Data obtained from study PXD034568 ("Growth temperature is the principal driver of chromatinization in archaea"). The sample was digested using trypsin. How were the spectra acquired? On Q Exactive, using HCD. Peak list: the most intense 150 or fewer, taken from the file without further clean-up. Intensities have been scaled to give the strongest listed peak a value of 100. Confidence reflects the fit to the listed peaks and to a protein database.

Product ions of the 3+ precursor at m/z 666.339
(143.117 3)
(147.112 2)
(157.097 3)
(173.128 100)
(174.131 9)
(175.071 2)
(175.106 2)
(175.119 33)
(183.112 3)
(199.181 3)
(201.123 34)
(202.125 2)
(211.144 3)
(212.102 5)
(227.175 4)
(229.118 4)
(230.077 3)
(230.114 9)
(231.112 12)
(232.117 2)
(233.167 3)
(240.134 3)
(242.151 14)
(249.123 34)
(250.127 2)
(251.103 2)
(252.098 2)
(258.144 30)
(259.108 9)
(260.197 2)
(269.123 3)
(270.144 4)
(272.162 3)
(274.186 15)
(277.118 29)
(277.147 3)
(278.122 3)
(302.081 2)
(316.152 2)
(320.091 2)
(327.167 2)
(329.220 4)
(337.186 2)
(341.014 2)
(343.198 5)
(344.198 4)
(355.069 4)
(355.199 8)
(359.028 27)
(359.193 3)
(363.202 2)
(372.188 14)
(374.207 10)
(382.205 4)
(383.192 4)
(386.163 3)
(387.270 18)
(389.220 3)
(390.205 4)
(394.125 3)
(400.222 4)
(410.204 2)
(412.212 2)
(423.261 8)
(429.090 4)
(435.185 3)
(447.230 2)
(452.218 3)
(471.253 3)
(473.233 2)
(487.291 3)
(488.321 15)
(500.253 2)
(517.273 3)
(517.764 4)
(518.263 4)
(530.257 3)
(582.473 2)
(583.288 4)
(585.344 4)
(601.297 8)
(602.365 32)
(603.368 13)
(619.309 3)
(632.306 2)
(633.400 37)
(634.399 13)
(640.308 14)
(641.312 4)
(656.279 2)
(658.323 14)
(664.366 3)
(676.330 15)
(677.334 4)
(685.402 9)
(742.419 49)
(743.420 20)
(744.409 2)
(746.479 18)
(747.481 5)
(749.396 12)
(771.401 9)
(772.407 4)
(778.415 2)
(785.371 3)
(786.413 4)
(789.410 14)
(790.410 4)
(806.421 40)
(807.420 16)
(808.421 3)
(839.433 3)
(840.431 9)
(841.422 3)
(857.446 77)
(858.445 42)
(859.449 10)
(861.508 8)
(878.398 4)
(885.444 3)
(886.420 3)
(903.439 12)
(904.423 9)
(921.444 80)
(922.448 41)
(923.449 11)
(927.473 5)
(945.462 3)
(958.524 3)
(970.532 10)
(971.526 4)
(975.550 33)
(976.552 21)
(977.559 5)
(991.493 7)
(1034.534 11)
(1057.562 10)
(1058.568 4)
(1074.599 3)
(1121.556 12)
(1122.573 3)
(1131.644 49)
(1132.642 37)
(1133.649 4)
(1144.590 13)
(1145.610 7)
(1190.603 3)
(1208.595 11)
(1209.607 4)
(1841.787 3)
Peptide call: EFIQTGISSIDGM[+15.9949]NTLVR - 99%
Modifications: oxidation on M13; Calculated monoisotopic mass: 1995.9935 Da; Bonds covered: 16 of 17; Source protein: A-type ATP synthase subunit B (atpB, R9T4G3); Protein positions: 128-145
Assignments:
175.119  y1
240.134  internal GIS-H2O
249.123  a2
250.127  a2 isotope
258.144  internal GIS
259.108  b2-H2O
272.162  internal TGI
274.186  y2
277.118  b2
278.122  b2 isotope
316.152  internal SID
320.091  internal DGM[+15.9949]
343.198  internal IQT
359.193  internal TGIS
372.188  b3-H2O
387.270  y3
389.220  internal FIQ
390.205  b3
400.222  internal IQTG
452.218  y8-H2O^2+
488.321  y4
500.253  b4-H2O
517.764  y9^2+
518.263  b4
585.344  y5-NH3
601.297  b5-H2O
602.365  y5
603.368  y5 isotope
619.309  b5
658.323  b6-H2O
676.330  b6
677.334  b6 isotope
685.402  y6-CH4SO
742.419  y7-CH4SO
743.420  y7-CH4SO isotope
749.396  y6
771.401  b7-H2O
772.407  b7-H2O isotope
789.410  b7
790.410  b7 isotope
806.421  y7
807.420  y7 isotope
808.421  y7 2nd isotope
857.446  y8-CH4SO
858.445  y8-CH4SO isotope
859.449  y8-CH4SO 2nd isotope
903.439  y8-H2O
904.423  y8-NH3
921.444  y8
922.448  y8 isotope
923.449  y8 2nd isotope
945.462  b9-H2O
970.532  y9-CH4SO
1034.534  y9
1057.562  y10-CH4SO
1058.568  y10-CH4SO isotope
1121.556  y10
1144.590  y11-CH4SO
1190.603  y11-H2O
1208.595  y11
1209.607  y11 isotope